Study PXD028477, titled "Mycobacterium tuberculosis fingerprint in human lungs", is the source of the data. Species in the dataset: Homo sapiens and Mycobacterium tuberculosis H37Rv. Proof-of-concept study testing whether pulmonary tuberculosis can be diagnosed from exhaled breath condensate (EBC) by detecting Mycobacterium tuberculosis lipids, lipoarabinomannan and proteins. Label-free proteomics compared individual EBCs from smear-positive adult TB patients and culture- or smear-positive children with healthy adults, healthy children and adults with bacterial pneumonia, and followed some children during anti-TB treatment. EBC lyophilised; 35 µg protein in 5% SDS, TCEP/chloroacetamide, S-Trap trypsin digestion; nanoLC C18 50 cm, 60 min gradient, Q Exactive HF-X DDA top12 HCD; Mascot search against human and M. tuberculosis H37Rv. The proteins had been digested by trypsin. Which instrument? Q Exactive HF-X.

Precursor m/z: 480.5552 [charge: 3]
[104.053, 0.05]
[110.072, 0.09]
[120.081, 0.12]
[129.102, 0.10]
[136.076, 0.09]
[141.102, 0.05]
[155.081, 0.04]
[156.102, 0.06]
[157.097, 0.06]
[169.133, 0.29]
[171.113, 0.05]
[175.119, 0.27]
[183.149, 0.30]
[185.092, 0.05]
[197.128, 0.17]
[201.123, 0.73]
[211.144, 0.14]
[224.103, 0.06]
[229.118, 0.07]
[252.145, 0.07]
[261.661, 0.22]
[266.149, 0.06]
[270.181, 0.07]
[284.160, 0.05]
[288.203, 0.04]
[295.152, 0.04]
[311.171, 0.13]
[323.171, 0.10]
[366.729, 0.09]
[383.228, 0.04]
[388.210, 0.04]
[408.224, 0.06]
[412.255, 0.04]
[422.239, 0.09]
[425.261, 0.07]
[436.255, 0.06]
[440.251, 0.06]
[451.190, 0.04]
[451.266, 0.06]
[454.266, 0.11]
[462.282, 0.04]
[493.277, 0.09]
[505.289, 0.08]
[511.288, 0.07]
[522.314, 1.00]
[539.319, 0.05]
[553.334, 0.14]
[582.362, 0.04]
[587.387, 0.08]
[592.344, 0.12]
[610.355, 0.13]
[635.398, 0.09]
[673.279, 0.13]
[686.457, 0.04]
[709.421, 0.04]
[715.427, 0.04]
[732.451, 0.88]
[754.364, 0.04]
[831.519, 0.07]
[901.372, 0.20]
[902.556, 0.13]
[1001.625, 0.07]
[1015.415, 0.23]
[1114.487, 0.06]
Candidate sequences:
- DIPVNPMC[Cysteinyl]IYR, probability 90%
Mods: cysteinylation on C8
Backbone bonds with an ion: 7 of 10
Taxon: Bos taurus
Observed mass: 1438.644 Da
Order not fixed by the main ion series: D1-I2, P6-M7, I9-Y10
Annotation: 175.119 [y1 +R] | 451.266 [y3 +IY] | 673.279 [y4 +C[Cysteinyl]] | 901.372 [y6 +PM] | 451.190 [y6++] | 1015.415 [y7 +N] | 1114.487 [y8 +V] | 229.118 [b2 +DI] | 201.123 [a2] | 311.171 [PVN internal] | 408.224 [PVNP internal] | 104.053 [immonium M] | 136.076 [immonium Y]